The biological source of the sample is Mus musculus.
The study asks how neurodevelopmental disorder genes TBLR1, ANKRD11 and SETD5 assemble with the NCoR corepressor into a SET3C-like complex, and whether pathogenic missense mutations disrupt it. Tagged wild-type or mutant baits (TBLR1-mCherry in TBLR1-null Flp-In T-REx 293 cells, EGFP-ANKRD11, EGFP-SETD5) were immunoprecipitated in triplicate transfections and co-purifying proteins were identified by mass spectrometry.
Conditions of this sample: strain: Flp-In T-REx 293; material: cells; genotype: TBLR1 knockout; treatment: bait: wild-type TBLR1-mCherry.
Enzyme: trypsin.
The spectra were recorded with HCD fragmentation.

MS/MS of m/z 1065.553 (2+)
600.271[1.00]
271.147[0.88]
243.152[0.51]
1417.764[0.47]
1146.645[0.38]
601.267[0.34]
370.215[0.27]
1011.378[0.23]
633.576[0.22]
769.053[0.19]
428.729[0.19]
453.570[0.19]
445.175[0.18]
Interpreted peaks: y11 = 1146.645, y14 +GDV = 1417.764, b2 +(+26)-ML = 271.147, b3 +V = 370.215, b5 +DD = 600.271, a2 = 243.152
Possible peptides:
1. (+26)-MLVDDIGDVTITNDGATILK, probability 40%